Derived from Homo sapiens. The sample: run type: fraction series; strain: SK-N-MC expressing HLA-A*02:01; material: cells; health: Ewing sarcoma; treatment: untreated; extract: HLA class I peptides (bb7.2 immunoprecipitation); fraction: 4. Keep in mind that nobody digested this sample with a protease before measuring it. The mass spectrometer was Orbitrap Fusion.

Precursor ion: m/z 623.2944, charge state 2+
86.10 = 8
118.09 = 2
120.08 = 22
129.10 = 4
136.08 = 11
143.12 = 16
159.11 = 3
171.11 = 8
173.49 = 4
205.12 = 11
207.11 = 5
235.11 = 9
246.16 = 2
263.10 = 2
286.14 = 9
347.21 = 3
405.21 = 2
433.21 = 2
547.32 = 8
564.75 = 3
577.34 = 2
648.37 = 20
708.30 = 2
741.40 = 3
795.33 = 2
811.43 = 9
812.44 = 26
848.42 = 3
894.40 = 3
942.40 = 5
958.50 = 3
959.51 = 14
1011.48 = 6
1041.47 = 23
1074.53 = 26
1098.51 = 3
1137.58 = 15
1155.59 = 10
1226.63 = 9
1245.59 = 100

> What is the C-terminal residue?
V = valine.

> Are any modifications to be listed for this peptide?
No, none to report.

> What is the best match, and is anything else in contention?
FSYDDKWVSV - 99%

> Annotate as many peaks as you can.
118.09 y(1); 120.08 immonium F; 136.08 immonium Y; 205.12 y(2); 207.11 a(2); 235.11 b(2); 564.75 b(9) 2+; 848.42 y(7); 942.40 b(7); 1011.48 y(8); 1041.47 b(8); 1098.51 y(9); 1245.59 p
Probably mixed in: GIDFYTSITRA [z=2] - 171.11 b(2); 246.16 y(2); 286.14 b(3); 347.21 y(3); 433.21 b(4); 547.32 y(5); 648.37 y(6); 811.43 y(7); 958.50 y(8)